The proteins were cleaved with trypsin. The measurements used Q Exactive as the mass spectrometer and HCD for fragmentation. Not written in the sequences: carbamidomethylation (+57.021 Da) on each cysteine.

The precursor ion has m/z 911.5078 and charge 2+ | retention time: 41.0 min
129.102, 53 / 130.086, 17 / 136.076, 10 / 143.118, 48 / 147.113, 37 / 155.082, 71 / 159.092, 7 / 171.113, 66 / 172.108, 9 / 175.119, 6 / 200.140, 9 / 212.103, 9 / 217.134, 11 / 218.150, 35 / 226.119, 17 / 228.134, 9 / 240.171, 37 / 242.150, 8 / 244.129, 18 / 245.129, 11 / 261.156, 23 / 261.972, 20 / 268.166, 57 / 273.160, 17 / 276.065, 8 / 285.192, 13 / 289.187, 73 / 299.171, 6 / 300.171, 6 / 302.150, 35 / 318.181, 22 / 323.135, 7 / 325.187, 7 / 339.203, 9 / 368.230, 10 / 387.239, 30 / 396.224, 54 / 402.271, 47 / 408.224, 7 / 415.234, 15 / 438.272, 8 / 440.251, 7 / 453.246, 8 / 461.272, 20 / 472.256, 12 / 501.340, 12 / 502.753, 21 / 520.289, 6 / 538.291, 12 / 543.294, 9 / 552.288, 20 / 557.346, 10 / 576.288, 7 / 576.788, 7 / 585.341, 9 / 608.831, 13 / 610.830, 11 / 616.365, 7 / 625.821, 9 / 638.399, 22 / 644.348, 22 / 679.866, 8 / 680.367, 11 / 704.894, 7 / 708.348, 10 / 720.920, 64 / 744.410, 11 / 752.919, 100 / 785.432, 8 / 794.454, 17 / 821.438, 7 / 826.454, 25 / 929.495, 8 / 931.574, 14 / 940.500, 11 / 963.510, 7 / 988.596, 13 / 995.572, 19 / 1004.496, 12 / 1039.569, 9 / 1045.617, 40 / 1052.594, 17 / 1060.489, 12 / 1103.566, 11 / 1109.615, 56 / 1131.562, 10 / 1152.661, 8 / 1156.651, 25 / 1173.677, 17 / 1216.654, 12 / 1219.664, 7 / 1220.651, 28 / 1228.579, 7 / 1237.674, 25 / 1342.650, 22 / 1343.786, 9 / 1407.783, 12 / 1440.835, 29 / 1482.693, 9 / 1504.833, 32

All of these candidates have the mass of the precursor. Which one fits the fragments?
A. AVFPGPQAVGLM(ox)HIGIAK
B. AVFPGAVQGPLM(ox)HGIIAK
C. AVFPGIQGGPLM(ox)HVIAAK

C; AVFPGIQGGPLM(ox)HVIAAK.

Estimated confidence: 0.99
Peak labels: y15^2 752.92 | y3 289.19 | b2 171.11 | y15-CH4SO^2 720.92 | internal PGI 268.17 | y11 1109.62 | internal PGIQ 396.22 | y1-H2O 129.10 | a2 143.12 | y4 402.27 | y11-CH4SO 1045.62 | y1 147.11 | y2 218.15 | internal FPG 302.15 | y15 1504.83 | a4 387.24 | y15-CH4SO 1440.84 | y12-NH3 1220.65 | y16^2 826.45 | y12 1237.67 | b3 318.18 | y6 638.40 | y9 995.57 | y10 1052.59 | y12-CH4SO 1173.68 | y1-NH3 130.09 | y16-CH4SO^2 794.45 | b4 415.23 | y9-CH4SO 931.57 | y10-CH4SO 988.60 | y14 1407.78 | y5 501.34 | b5 472.26 | y15-NH3^2 744.41 | y12-NH3^2 610.83 | a6 557.35 | b6 585.34 | y14-CH4SO 1343.79 | y2-H2O 200.14 | internal GGP 212.10 | y7 785.43 | internal PGIQG 453.25 | internal GGPL 325.19 | internal GIQ 299.17 | b3-H2O 300.17